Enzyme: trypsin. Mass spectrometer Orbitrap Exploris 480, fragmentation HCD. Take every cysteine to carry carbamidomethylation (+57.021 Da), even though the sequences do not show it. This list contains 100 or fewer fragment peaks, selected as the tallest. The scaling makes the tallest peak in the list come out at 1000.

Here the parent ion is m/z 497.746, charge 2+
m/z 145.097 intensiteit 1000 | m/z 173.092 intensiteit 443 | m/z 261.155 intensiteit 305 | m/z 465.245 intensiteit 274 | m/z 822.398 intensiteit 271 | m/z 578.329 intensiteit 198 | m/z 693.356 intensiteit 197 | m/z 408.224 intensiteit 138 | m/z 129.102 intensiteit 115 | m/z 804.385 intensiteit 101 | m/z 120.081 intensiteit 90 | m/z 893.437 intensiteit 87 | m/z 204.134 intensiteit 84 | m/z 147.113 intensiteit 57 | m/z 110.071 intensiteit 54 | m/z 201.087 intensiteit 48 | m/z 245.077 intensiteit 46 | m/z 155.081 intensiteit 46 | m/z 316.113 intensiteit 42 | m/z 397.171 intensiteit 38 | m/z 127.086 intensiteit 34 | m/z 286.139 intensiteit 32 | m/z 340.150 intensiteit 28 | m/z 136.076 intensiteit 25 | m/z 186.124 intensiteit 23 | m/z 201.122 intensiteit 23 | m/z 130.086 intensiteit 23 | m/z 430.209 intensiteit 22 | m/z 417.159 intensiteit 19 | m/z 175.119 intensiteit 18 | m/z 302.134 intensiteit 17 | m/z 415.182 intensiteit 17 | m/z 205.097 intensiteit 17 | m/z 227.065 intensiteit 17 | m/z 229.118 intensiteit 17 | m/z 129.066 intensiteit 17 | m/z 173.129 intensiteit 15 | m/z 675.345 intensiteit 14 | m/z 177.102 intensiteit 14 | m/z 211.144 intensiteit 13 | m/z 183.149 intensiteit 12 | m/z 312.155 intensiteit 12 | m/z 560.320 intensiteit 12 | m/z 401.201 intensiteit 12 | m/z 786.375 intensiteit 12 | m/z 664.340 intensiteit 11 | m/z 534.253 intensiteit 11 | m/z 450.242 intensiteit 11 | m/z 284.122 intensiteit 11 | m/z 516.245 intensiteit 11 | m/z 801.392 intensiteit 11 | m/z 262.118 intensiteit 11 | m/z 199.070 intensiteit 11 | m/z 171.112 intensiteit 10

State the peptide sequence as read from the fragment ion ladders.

Precursor m/z 497.746 at 2+ works out to 993.477 Da neutral mass.

In the y series, reading runs from the C-terminus and begins at water plus a proton (19.018):
y1 147.113: +128.095 = K
y2 204.134: +57.021 = G
y3 261.155: +57.021 = G
y4 408.224: +147.069 = F
y5 465.245: +57.021 = G
y6 578.329: +113.084 = L/I
y7 693.356: +115.027 = D
y8 822.398: +129.042 = E
y9 893.437: +71.039 = A
Delta (MH+ - last y): 101.05 = T

b ladder (N-terminus first), start = proton (1.007):
b2 173.092: +172.085 = tentatively A + T, order unknown
b3 302.134: +129.042 = E
b4 417.159: +115.025 = D

The matching sequence is TAEDLGFGGK, which has a calculated mass of 993.477 Da. The masses do not tell L from I, so that choice is not read from the ladders.

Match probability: 99%
Peak assignments:
y1 147.11
y2 204.13
y3 261.16
y4 408.22
y5 465.25
y6 578.33
y7 693.36
y8 822.40
y9 893.44
b2 173.09
b3 302.13
b4 417.16
y1-H2O 129.10
y1-NH3 130.09
y2-H2O 186.12
y7-H2O 675.35
y8-H2O 804.39
b2-H2O 155.08
b3-H2O 284.12
a2 145.10
int. LG 171.11
int. GF-CO 177.10
int. AE 201.09
int. DL-CO 201.12
int. GF 205.10
int. ED-H2O 227.07
int. DL 229.12
int. ED 245.08
int. GFG 262.12
int. DLG 286.14
int. AED 316.11
int. EDLG 415.18
Imm-F 120.08